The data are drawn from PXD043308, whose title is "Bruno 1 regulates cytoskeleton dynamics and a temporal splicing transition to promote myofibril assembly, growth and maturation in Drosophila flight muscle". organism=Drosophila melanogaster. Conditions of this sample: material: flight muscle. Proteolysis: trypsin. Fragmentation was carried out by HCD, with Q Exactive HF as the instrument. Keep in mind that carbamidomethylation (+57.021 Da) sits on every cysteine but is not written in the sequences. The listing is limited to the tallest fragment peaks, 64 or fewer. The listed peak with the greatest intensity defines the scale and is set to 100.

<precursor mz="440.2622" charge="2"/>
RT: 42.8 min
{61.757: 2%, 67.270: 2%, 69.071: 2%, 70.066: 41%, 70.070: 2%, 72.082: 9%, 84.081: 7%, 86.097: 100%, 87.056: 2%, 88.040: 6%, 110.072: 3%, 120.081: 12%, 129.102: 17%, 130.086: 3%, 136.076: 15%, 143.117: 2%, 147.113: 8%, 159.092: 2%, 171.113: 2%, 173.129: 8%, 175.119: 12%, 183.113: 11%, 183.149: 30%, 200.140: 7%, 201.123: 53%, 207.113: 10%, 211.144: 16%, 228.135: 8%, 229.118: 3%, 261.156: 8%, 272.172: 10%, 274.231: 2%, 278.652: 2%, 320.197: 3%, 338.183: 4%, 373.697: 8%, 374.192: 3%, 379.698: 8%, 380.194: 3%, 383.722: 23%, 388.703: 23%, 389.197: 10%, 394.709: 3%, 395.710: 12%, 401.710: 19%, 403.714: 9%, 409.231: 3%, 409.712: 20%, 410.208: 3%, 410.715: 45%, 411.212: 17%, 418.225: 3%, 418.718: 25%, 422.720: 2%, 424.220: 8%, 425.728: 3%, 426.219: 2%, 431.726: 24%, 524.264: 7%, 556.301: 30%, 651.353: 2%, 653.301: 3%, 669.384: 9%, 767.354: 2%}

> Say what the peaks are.
175.12 y1, 272.17 y2, 409.23 y3, 556.30 y4, 278.65 y4²⁺, 669.38 y5, 383.72 y6²⁺, 211.14 b2, 183.15 a2, 70.07 immonium P, 86.10 immonium L/I, 110.07 immonium H, 120.08 immonium F

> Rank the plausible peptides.
LPIFHPR [99%]

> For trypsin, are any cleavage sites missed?
It has none.

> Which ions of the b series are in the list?
b2.

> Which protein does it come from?
Mf5 protein (Mf, Q9VFC7), residues 283 to 289.